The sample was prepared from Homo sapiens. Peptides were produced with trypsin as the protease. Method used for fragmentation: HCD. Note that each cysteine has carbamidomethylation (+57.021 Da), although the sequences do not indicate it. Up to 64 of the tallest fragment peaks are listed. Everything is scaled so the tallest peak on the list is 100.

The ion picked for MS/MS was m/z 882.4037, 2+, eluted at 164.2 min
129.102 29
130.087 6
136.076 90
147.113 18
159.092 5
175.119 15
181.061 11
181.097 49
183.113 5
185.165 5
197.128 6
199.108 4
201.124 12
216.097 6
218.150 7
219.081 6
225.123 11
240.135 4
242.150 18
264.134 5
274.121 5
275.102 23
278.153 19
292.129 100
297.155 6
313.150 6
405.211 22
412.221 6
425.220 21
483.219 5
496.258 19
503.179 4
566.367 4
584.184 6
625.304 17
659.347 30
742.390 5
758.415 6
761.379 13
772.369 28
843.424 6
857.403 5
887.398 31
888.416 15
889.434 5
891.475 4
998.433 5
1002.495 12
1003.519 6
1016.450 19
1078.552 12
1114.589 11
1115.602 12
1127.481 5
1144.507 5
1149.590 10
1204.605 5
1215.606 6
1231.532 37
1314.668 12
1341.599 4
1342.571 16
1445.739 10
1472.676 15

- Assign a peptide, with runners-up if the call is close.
  YQLQSQEN(+0.98)FEAFMK (0.99)

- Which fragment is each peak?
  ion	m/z
y1-H2O	129.102
y1-NH3	130.087
Imm-Y	136.076
y1	147.113
int. QS	216.097
int. QL	242.150
a2	264.134
b2-H2O	274.121
b2-NH3	275.102
y2	278.153
b2	292.129
b3	405.211
y3	425.220
y4	496.258
y5	625.304
y6	772.369
y7	887.398
y8-H2O	998.433
y8	1016.450
y9-NH3	1127.481
y9	1144.507
y10	1231.532
y11-H2O	1341.599
y11-NH3	1342.571
y12	1472.676

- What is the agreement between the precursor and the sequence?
  A theoretical m/z of 882.4009 puts the error at +3.2 ppm.

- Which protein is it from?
  Fatty acid-binding protein, liver (FABP1, P07148), residues 7 to 20.